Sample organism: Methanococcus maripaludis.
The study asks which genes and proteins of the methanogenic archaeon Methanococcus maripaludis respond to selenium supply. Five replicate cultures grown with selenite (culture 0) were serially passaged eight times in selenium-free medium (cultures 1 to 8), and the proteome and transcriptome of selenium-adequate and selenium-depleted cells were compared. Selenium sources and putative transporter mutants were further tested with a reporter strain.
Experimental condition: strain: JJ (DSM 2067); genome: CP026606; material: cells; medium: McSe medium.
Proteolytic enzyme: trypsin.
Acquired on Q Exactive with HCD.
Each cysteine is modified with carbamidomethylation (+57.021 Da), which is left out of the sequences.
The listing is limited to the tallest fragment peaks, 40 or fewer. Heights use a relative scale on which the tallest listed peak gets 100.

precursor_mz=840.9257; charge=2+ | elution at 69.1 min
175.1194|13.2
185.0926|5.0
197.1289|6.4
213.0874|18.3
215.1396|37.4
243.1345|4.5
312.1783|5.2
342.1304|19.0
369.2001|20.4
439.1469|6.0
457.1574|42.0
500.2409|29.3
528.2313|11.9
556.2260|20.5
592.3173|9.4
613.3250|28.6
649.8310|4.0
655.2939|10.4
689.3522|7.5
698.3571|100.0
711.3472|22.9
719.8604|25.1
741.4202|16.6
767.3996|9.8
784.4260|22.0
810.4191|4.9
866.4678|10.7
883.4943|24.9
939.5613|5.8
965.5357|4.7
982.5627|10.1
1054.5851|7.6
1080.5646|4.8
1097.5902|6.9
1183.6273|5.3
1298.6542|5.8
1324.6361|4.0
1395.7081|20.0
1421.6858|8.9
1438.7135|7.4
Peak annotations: -
Leading candidate: unassigned
Measured neutral mass: 1679.837 Da